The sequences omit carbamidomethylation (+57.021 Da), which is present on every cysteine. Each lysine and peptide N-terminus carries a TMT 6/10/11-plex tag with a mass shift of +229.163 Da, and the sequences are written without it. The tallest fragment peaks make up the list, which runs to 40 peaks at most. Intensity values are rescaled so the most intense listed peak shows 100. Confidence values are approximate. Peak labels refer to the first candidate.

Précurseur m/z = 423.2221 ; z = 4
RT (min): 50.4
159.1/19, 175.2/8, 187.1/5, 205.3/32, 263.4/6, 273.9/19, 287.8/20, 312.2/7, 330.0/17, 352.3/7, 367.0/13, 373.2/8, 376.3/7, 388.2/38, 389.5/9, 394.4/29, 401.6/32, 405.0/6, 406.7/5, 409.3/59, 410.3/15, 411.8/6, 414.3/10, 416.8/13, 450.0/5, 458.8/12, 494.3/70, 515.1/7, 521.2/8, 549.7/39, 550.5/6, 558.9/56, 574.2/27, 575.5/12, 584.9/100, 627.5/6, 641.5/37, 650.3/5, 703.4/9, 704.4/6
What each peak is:
159.1	Imm-W
175.2	y1+
205.3	y3++
287.8	b3++
312.2	y2+
330.0	y9+++
373.2	y10+++
388.2	b2+
394.4	y7++
409.3	y3+
410.3	y3+ isotope
458.8	y8++ or y12+++
494.3	y9++
521.2	b7++
549.7	b8++
558.9	y10++
584.9	b9++
641.5	b10++
650.3	y6+
703.4	b4+
Putative peptide: SAWEAEHGAIPHR, probability 99%
Formula: C72[13C]4H113N22[15N]O21
Theoretical neutral mass: 1688.8586 Da
Share of listed intensity explained: 74%
Cleavages seen: 10 of 12
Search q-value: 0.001
Organism: Paratrimastix pyriformis
Specificity: one end was not made by the enzyme
Order taken from the database: S1-A2, A5-E6

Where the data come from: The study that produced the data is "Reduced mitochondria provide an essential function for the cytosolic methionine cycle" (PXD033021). Sample organism: Paratrimastix pyriformis. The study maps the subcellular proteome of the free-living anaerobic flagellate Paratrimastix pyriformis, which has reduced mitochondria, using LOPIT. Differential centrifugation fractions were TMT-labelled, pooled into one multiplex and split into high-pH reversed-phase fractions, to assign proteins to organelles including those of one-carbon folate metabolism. Sample details: material: cells; tmt channels: differential centrifugation subcellular fractions (LOPIT). The enzyme used for digestion was trypsin. Acquisition details: instrument Orbitrap Fusion, fragmentation CID. Fragments were measured at unit resolution, so match them within 0.5 m/z.